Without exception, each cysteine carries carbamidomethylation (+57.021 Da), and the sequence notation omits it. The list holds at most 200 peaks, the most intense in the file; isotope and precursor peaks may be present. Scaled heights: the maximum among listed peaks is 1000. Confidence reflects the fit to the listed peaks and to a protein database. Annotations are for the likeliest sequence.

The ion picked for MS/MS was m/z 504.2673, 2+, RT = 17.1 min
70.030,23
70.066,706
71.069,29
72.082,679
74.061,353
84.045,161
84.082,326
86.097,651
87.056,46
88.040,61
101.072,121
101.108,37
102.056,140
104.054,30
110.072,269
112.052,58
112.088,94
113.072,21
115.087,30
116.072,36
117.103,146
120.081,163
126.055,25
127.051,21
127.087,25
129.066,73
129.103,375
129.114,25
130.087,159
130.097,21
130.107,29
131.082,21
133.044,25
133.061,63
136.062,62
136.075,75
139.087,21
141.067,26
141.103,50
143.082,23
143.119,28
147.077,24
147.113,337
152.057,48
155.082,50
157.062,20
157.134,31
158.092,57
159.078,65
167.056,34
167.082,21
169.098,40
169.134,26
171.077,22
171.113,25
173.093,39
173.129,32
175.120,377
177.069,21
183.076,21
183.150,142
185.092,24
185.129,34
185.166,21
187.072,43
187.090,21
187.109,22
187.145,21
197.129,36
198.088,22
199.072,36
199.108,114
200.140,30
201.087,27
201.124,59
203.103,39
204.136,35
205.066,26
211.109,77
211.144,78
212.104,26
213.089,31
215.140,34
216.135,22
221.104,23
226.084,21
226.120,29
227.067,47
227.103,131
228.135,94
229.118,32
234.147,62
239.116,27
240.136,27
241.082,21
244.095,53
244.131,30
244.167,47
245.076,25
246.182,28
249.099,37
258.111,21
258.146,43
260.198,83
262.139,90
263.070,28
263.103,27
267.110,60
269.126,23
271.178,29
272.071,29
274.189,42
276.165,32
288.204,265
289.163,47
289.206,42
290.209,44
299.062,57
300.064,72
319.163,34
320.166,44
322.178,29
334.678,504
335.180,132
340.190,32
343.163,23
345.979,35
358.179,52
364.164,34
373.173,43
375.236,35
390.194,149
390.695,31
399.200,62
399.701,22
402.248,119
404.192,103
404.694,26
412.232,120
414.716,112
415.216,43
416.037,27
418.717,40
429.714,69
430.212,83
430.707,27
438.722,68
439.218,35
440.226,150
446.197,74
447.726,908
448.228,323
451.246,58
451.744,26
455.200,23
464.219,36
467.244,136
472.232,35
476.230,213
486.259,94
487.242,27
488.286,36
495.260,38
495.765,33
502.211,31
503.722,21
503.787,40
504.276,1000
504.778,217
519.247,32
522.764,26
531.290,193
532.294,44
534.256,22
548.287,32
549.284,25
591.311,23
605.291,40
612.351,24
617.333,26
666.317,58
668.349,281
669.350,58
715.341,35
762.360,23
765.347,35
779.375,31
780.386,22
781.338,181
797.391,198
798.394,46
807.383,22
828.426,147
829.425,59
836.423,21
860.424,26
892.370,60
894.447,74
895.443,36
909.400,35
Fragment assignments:
mz,ion
175.120,y1 +R
289.163,y2 +N
402.248,y3 +I
531.290,y4 +E
668.349,y5 +H
334.678,y5^2
797.391,y6 +E
399.200,y6^2
894.447,y7 +P
447.726,y7^2
211.144,b2 +LP
340.190,b3 +E
158.092,y1-NH3
390.194,y6-H2O^2
438.722,y7-H2O^2
322.178,b3-H2O
183.150,a2
495.260,p-H2O^2
364.164,int. PEH
70.066,Imm-P
84.045,Imm-E-H2O
86.097,Imm-L/I
87.056,Imm-N
102.056,Imm-E
110.072,Imm-H
112.088,Imm-R-NH3
129.114,Imm-R
71.069,Imm-P isotope
335.180,y5^2 isotope
390.695,y6-H2O^2 isotope
399.701,y6^2 isotope
448.228,y7^2 isotope
495.765,p-H2O^2 isotope
532.294,y4 isotope
669.350,y5 isotope
798.394,y6 isotope
895.443,y7 isotope
Matches:
* LPEHEINR 99%
Precursor error: +0.5 ppm
Explained intensity: 37%
Cleavages seen: 7 of 7
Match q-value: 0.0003
Source protein: Striatin (STRN, O43815)
Observed mass: 1006.520 Da
Order taken from the database: none

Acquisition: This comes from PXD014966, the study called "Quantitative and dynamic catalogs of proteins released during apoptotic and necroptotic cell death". Sampled organism(s): Homo sapiens. Urea denaturation and sonication, DTT reduction, iodoacetamide alkylation, LysC/trypsin overnight digestion, C18 StageTip cleanup; label-free LC-MS/MS on Orbitrap instruments. Sample conditions: time: 1 h; method: label-free. Cleaved with trypsin. The method of fragmentation was HCD.